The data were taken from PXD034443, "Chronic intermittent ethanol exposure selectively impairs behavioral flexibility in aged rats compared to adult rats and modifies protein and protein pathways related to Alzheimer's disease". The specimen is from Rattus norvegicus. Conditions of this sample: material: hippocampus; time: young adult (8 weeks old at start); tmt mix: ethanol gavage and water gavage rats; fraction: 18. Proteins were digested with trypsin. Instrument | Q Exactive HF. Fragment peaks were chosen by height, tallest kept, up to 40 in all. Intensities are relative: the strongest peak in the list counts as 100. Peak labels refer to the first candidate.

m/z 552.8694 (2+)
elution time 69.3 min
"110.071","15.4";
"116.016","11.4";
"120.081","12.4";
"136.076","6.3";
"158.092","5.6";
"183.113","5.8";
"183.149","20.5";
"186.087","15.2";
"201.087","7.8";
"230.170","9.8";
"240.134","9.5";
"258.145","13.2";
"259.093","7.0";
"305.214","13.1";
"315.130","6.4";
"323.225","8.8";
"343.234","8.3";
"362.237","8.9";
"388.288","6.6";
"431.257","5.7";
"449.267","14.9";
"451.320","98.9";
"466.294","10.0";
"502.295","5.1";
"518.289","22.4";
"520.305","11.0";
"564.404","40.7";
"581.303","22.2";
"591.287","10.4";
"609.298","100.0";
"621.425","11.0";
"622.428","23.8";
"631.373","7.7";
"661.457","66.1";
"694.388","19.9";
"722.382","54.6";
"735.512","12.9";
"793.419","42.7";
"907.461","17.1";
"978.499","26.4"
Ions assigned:
451.32	y1 +K[+304.2071]
564.40	y2 +L
621.43	y3 +G
258.15	b3 +VSA
240.13	b3-H2O
466.29	b5-H2O
305.21	whole tag
Peptide: VSALLGLK[+304.2071] [0.95]
Modifications: a TMTpro tag on K8 | Bond coverage: 4 of 7 | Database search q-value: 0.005 | Neutral mass: 1103.724 Da